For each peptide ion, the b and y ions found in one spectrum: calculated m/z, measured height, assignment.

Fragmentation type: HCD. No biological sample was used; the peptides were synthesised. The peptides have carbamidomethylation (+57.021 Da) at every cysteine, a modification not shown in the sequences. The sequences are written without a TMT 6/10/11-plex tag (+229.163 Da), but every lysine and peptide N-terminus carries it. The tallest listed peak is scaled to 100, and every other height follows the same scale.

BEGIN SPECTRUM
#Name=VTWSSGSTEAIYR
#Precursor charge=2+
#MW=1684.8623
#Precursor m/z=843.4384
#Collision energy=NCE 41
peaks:
(175.119 | 100) [y1],
(329.239 | 74) [b1],
(338.182 | 17) [y2],
(430.286 | 41) [b2],
(451.266 | 6) [y3],
(522.303 | 38) [y4],
(616.366 | 16) [b3],
(651.346 | 11) [y5],
(703.398 | 18) [b4],
(790.430 | 15) [b5],
(847.451 | 18) [b6],
(896.447 | 11) [y8],
(934.483 | 13) [b7],
(983.479 | 10) [y9],
(1035.531 | 11) [b8],
(1070.511 | 20) [y10],
(1164.573 | 15) [b9],
(1235.611 | 12) [b10],
(1256.591 | 18) [y11],
(1357.638 | 24) [y12]
END SPECTRUM

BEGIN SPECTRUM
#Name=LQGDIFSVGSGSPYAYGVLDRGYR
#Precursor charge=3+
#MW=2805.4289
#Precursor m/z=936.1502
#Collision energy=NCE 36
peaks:
(175.119 | 31) [y1],
(276.156 | 74) [y4²⁺],
(333.670 | 2) [y5²⁺],
(338.182 | 2) [y2],
(343.254 | 31) [b1],
(390.212 | 2) [y6²⁺],
(395.204 | 17) [y3],
(468.257 | 8) [y8²⁺],
(471.313 | 15) [b2],
(528.334 | 3) [b3],
(549.788 | 5) [y9²⁺],
(551.305 | 24) [y4],
(585.307 | 5) [y10²⁺],
(643.361 | 59) [b4],
(666.332 | 2) [y5],
(715.365 | 20) [y12²⁺],
(756.445 | 41) [b5],
(758.881 | 5) [y13²⁺],
(779.416 | 3) [y6],
(787.392 | 9) [y14²⁺],
(830.908 | 6) [y15²⁺],
(859.418 | 11) [y16²⁺],
(878.484 | 4) [y7],
(903.514 | 41) [b6],
(908.952 | 5) [y17²⁺],
(935.506 | 100) [y8],
(952.469 | 10) [y18²⁺],
(990.546 | 31) [b7],
(1026.003 | 11) [y19²⁺],
(1082.545 | 52) [y20²⁺],
(1089.614 | 13) [b8],
(1098.569 | 7) [y9],
(1140.058 | 4) [y21²⁺],
(1146.636 | 9) [b9],
(1168.569 | 15) [y22²⁺],
(1232.598 | 22) [y23²⁺],
(1290.689 | 8) [b11],
(1316.666 | 15) [b23²⁺],
(1332.670 | 5) [y11],
(1377.721 | 15) [b12],
(1429.722 | 6) [y12]
END SPECTRUM

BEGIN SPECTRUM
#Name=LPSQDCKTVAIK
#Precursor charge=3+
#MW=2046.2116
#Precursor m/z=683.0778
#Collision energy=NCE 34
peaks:
(343.254 | 88) [b1],
(376.276 | 26) [y1],
(440.307 | 2) [b2],
(489.360 | 9) [y2],
(559.389 | 4) [y6²⁺],
(560.397 | 20) [y3],
(639.404 | 59) [y7²⁺],
(644.360 | 9) [b7²⁺],
(659.465 | 10) [y4],
(694.884 | 11) [b8²⁺],
(696.918 | 7) [y8²⁺],
(744.418 | 10) [b9²⁺],
(760.513 | 7) [y5],
(760.947 | 2) [y9²⁺],
(770.425 | 21) [b5],
(779.937 | 9) [b10²⁺],
(804.463 | 5) [y10²⁺],
(836.479 | 8) [b11²⁺],
(852.990 | 100) [y11²⁺]
END SPECTRUM

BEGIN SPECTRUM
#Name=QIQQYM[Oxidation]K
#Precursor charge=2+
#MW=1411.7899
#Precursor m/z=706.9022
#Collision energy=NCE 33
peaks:
(358.229 | 100) [b1],
(376.276 | 40) [y1],
(471.313 | 70) [b2],
(523.311 | 10) [y2],
(599.371 | 50) [b3],
(686.374 | 20) [y3],
(727.430 | 40) [b4],
(814.433 | 10) [y4],
(890.493 | 20) [b5],
(942.492 | 20) [y5],
(1055.576 | 20) [y6]
END SPECTRUM

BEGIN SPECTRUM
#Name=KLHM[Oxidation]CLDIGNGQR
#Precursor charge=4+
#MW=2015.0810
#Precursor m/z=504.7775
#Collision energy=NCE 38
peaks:
(175.119 | 33) [y1],
(279.862 | 13) [b3³⁺],
(294.218 | 8) [b1²⁺],
(303.178 | 3) [y2],
(328.874 | 19) [b4³⁺],
(350.760 | 25) [b2²⁺],
(360.199 | 15) [y3],
(382.217 | 14) [b5³⁺],
(419.289 | 100) [b3²⁺],
(458.254 | 17) [b7³⁺],
(474.242 | 17) [y4],
(492.807 | 21) [b4²⁺],
(531.263 | 79) [y5],
(572.822 | 12) [b5²⁺],
(587.428 | 5) [b1],
(629.364 | 2) [b6²⁺],
(644.347 | 34) [y6],
(686.878 | 17) [b7²⁺],
(700.512 | 3) [b2],
(759.374 | 30) [y7],
(872.458 | 5) [y8],
(1032.489 | 2) [y9]
END SPECTRUM

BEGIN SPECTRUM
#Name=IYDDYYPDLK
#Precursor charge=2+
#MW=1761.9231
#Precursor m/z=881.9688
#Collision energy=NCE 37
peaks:
(343.254 | 49) [b1],
(376.276 | 39) [y1],
(489.360 | 93) [y2],
(506.318 | 13) [b2],
(604.387 | 5) [y3],
(621.345 | 42) [b3],
(701.440 | 79) [y4],
(736.371 | 100) [b4],
(864.503 | 17) [y5],
(899.435 | 44) [b5],
(1027.566 | 15) [y6],
(1062.498 | 28) [b6],
(1142.593 | 8) [y7],
(1257.620 | 4) [y8],
(1274.578 | 17) [b8],
(1387.662 | 2) [b9],
(1420.683 | 8) [y9]
END SPECTRUM

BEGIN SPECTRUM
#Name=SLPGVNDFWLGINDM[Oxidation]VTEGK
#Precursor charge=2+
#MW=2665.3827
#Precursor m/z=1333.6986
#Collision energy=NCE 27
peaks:
(317.202 | 29) [b1],
(376.276 | 14) [y1],
(430.286 | 100) [b2],
(433.297 | 43) [y2],
(663.387 | 29) [y4],
(683.429 | 29) [b5],
(909.491 | 29) [y6],
(912.499 | 57) [b7],
(1059.567 | 14) [b8],
(1119.059 | 14) [y18²⁺],
(1138.561 | 14) [y8],
(1245.646 | 29) [b9],
(1308.667 | 29) [y10],
(1358.731 | 29) [b10]
END SPECTRUM

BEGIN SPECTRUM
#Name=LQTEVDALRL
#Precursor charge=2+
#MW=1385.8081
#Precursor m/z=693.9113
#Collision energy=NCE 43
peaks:
(132.102 | 7) [y1],
(288.203 | 20) [y2],
(343.254 | 62) [b1],
(401.287 | 7) [y3],
(471.313 | 38) [b2],
(472.324 | 100) [y4],
(572.361 | 17) [b3],
(587.351 | 5) [y5],
(628.364 | 8) [b9²⁺],
(686.420 | 9) [y6],
(701.403 | 43) [b4],
(800.472 | 7) [b5],
(815.462 | 3) [y7],
(915.498 | 53) [b6],
(916.510 | 20) [y8],
(986.536 | 17) [b7],
(1044.568 | 12) [y9],
(1099.620 | 8) [b8]
END SPECTRUM